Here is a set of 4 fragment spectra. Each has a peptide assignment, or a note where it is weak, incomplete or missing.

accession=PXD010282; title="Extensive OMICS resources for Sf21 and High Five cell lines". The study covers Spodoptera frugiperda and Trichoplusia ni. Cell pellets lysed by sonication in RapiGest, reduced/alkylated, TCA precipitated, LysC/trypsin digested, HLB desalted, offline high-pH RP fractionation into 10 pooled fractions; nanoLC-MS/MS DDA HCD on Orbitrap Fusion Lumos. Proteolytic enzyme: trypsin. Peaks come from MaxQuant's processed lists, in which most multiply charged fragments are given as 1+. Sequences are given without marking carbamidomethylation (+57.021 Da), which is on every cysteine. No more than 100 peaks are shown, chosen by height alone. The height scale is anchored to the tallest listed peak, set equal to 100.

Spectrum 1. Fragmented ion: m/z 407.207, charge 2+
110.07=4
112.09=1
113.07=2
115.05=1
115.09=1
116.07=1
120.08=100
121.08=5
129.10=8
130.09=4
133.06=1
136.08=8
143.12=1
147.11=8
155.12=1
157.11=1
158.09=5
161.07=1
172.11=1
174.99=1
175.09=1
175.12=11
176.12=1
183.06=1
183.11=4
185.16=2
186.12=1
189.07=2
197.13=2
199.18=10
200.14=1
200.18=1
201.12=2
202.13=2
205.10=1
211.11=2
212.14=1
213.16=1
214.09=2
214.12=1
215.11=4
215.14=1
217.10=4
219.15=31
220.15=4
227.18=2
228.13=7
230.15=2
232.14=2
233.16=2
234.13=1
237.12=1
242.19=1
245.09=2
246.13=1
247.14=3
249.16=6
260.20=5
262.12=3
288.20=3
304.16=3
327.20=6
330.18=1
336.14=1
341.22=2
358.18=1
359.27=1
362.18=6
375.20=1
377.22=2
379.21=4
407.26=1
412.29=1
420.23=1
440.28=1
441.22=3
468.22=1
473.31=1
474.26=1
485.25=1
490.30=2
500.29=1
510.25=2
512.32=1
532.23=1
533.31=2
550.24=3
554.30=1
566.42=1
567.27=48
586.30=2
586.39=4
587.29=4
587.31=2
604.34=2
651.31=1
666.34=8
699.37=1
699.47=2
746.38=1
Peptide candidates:
1. FVGMFGR (confidence 90%)
Modifications: none
Molecular formula: C38H56N10O8S
Bond coverage: 6 of 6
Assignments: 112.09 [Imm-R-17], 120.08 [Imm-F], 121.08 [Imm-F M+1], 157.11 [y1-18], 158.09 [y1-17], 161.07 [internal-GM-28], 175.12 [y1], 176.12 [y1 M+1], 189.07 [internal-GM], 205.10 [internal-FG], 215.11 [y2-17], 219.15 [a2], 220.15 [a2 M+1], 232.14 [y2], 247.14 [b2], 304.16 [b3], 336.14 [internal-GMF], 362.18 [y3-17], 379.21 [y3], 510.25 [y4], 550.24 [y5-17], 567.27 [y5], 666.34 [y6]

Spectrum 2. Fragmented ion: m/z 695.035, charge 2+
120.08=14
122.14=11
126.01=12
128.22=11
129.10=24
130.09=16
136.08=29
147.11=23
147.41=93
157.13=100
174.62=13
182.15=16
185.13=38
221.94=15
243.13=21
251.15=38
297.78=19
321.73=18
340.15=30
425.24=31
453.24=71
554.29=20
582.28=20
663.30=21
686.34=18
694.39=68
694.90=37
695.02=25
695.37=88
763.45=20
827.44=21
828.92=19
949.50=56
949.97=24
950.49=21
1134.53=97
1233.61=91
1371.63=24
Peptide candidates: unidentified

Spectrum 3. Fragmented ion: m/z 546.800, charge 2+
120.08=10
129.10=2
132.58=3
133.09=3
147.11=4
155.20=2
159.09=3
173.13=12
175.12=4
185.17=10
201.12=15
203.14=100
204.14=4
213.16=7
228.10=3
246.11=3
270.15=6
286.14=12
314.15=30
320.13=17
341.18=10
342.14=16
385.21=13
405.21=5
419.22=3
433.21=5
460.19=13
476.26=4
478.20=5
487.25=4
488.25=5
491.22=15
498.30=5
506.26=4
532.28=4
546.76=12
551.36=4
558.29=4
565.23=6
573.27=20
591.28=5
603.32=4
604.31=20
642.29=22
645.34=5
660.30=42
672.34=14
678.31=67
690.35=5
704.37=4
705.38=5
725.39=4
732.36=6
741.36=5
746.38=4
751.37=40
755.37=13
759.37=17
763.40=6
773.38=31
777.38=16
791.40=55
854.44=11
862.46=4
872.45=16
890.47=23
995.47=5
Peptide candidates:
1. LSSAFGDLVIA (confidence 80%)
Assignments: 120.08 [Imm-F], 173.13 [a2], 185.17 [internal-LV-28], 201.12 [b2], 203.14 [y2], 204.14 [y2 M+1], 213.16 [internal-LV], 228.10 [internal-SSA-18], 246.11 [internal-SSA], 270.15 [b3-18], 286.14 [internal-GDL], 320.13 [internal-FGD], 341.18 [b4-18], 385.21 [internal-GDLV], 433.21 [internal-FGDL], 488.25 [b5-18], 506.26 [b5], 660.30 [b7-18], 678.31 [b7], 763.40 [a8], 773.38 [b8-18], 791.40 [b8], 872.45 [b9-18], 890.47 [b9]

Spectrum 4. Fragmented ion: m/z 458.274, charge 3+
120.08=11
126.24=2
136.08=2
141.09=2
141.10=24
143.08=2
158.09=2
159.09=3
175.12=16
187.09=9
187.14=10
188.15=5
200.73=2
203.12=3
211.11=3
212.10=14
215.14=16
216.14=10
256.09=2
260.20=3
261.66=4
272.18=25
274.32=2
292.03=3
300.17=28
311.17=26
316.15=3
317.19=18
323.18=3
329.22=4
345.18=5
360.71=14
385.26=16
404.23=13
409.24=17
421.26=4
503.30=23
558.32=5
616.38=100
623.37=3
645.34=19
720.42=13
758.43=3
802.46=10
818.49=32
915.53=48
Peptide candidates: no peptide assigned